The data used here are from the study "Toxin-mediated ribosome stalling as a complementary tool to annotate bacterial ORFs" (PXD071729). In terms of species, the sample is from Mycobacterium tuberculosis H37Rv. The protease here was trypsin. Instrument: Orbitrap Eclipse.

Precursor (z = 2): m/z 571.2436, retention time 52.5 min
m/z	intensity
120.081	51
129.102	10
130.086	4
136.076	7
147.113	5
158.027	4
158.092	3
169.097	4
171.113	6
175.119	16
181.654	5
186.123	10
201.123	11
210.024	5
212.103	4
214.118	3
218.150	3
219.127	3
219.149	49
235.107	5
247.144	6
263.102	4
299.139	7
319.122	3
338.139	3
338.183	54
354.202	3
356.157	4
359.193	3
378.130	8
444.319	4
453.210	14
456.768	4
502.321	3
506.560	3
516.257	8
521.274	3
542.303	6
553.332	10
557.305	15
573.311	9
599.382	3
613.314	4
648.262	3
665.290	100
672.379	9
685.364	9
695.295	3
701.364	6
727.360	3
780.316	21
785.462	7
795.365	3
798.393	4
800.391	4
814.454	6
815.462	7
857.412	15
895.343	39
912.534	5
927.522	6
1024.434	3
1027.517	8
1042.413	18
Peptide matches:
- VFDDPDDYR - high, 99%
Formula: C50H68N12O19
Calculated mass: 1140.4724 Da
Intensity explained: 59%
Backbone bonds with an ion: 7 of 8
Observed mass: 1140.473 Da
Residues whose order the peaks leave open: P5-D6
Fragment ions:
120.081	51	immonium F
129.102	10	unassigned
130.086	4	unassigned
136.076	7	immonium Y
147.113	5	unassigned
158.027	4	unassigned
158.092	3	y1-NH3
169.097	4	unassigned
171.113	6	unassigned
175.119	16	y1
181.654	5	unassigned
186.123	10	unassigned
201.123	11	unassigned
210.024	5	unassigned
212.103	4	unassigned
214.118	3	unassigned
218.150	3	unassigned
219.127	3	unassigned
219.149	49	a2
235.107	5	int FD-CO
247.144	6	b2
263.102	4	int FD
299.139	7	unassigned
319.122	3	unassigned
338.139	3	unassigned
338.183	54	y2
354.202	3	unassigned
356.157	4	unassigned
359.193	3	unassigned
378.130	8	int FDD
444.319	4	unassigned
453.210	14	y3
456.768	4	unassigned
502.321	3	unassigned
506.560	3	unassigned
516.257	8	unassigned
521.274	3	unassigned
542.303	6	unassigned
553.332	10	unassigned
557.305	15	unassigned
573.311	9	unassigned
599.382	3	unassigned
613.314	4	unassigned
648.262	3	y5-NH3
665.290	100	y5
672.379	9	unassigned
685.364	9	unassigned
695.295	3	unassigned
701.364	6	unassigned
727.360	3	unassigned
780.316	21	y6
785.462	7	unassigned
795.365	3	unassigned
798.393	4	unassigned
800.391	4	unassigned
814.454	6	unassigned
815.462	7	unassigned
857.412	15	unassigned
895.343	39	y7
912.534	5	unassigned
927.522	6	unassigned
1024.434	3	unassigned
1027.517	8	unassigned
1042.413	18	y8